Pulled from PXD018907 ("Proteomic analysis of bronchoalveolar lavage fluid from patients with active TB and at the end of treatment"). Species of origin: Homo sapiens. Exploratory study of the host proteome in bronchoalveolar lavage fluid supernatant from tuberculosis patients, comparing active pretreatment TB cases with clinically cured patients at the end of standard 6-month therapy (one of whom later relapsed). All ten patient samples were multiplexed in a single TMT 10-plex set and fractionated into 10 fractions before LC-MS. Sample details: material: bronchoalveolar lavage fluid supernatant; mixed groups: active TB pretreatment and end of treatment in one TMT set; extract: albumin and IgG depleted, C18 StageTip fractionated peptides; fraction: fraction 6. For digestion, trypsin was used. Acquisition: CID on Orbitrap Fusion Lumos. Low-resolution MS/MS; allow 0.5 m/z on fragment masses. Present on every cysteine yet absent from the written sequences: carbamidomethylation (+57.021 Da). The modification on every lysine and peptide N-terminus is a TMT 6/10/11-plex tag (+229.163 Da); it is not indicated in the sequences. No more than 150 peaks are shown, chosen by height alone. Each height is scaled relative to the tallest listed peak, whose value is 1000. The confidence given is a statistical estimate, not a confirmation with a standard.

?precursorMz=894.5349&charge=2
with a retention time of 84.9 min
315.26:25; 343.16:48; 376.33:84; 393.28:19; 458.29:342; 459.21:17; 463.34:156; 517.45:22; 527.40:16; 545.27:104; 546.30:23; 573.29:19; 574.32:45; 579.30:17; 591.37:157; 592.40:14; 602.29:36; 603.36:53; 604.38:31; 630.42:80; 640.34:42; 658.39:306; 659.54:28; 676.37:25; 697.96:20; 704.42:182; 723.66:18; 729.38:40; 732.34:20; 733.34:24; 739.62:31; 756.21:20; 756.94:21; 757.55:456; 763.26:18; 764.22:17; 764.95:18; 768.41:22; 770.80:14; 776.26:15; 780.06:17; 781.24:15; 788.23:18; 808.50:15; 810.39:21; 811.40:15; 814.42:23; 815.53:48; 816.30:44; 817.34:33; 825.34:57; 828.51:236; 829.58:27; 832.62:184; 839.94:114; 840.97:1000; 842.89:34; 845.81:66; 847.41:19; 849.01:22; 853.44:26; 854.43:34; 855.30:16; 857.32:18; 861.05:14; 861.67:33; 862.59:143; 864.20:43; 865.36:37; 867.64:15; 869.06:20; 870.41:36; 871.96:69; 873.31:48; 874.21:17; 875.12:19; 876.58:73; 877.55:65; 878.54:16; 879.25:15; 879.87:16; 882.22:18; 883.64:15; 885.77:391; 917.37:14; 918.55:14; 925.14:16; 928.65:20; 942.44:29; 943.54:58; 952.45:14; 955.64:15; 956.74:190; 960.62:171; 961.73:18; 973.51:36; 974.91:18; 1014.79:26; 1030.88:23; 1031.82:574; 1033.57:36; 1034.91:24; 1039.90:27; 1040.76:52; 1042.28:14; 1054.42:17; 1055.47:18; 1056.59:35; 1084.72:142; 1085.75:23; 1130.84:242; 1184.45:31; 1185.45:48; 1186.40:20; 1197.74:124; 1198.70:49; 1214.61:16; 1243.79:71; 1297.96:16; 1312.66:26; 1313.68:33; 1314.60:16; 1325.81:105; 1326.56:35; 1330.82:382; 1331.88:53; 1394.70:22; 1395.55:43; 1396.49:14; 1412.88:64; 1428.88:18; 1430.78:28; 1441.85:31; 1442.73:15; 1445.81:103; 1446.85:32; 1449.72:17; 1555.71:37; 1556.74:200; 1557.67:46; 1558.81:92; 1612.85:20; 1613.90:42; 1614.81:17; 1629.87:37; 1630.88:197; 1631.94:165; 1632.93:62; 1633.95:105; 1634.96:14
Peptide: LDSLVAQQLQSK
How sure: 99%
Mods: only the fixed ones | Calculated mass: 1787.0558 Da | Precursor mass error: -0.3 ppm | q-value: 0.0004 | Taxon: Homo sapiens
Annotation:
315.26  a1
376.33  y1
458.29  b2
459.21  b2 isotope
463.34  y2
545.27  b3
546.30  b3 isotope
574.32  y3-NH3
591.37  y3
592.40  y3 isotope
630.42  a4
640.34  b4-H2O
658.39  b4
659.54  b4 isotope
704.42  y4
739.62  b5-H2O
757.55  b5
815.53  y5-NH3
828.51  b6
829.58  b6 isotope
832.62  y5
885.77  prec-H2O++
943.54  y6-NH3
956.74  b7
960.62  y6
961.73  y6 isotope
1031.82  y7
1084.72  b8
1085.75  b8 isotope
1130.84  y8
1197.74  b9
1198.70  b9 isotope
1243.79  y9
1325.81  b10
1330.82  y10
1331.88  y10 isotope
1412.88  b11
1445.81  y11
1446.85  y11 isotope